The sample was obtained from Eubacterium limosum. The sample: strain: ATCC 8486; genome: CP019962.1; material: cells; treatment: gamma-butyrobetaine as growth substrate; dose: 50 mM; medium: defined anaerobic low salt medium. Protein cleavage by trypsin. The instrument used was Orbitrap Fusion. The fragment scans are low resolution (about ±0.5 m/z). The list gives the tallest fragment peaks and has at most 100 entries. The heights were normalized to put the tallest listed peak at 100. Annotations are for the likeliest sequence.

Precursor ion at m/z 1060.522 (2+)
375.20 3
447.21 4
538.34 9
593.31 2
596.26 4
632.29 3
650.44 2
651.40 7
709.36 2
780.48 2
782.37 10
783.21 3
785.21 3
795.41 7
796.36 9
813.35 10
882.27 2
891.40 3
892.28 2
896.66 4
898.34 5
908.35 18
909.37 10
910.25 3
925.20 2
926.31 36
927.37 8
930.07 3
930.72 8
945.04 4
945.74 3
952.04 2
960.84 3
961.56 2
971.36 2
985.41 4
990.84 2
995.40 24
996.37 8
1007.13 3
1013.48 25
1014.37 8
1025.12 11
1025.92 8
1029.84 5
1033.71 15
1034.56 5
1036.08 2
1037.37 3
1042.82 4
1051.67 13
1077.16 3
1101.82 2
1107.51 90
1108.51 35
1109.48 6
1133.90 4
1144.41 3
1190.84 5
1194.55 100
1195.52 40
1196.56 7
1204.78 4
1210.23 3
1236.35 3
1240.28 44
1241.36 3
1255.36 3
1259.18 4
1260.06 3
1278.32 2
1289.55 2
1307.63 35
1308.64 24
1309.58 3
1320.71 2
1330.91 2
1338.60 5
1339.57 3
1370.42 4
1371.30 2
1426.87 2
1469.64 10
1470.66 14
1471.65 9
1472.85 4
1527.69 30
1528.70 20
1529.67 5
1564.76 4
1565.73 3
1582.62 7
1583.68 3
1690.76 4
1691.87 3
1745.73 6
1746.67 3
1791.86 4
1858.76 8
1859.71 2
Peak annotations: 375.20 y3 +ISR, 538.34 y4 +Y, 651.40 y5 +L, 782.37 y6 +M, 1107.51 y9 +PDL, 1194.55 y10 +S, 1307.63 y11 +L, 1470.66 y12 +Y, 1527.69 y13 +G, 1690.76 y14 +Y, 1791.86 y15 +T, 1025.12 y17 2+ +QE, 593.31 b5, 813.35 b7 +GY, 926.31 b8 +L, 1013.48 b9 +S, 1338.60 b12 +PDL, 1469.64 b13 +M, 1582.62 b14 +L, 1745.73 b15 +Y, 1858.76 b16 +I, 1289.55 y11-H2O, 632.29 b6-H2O, 795.41 b7-H2O, 796.36 b7-NH3, 908.35 b8-H2O, 995.40 b9-H2O, 1564.76 b14-H2O, 785.21 a7, 898.34 a8, 985.41 a9, 1051.67 prec-H2O 2+, 783.21 y6 13C, 927.37 b8 13C, 1014.37 b9 13C, 1108.51 y9 13C, 1195.52 y10 13C, 1308.64 y11 13C, 1339.57 b12 13C, 1471.65 y12 13C, 1528.70 y13 13C, 1583.68 b14 13C, 1691.87 y14 13C, 1746.67 b15 13C, 1859.71 b16 13C
Call: AQETYGYLSPDLMLYISR (99%)
Chemical formula: C96H146N22O30S
Monoisotopic mass: 2119.0296 Da
Cleavages seen: 13 of 17
Precursor neutral mass: 2119.029 Da
Stretches of unproven order: Q2-E3, P10-L12, S17-R18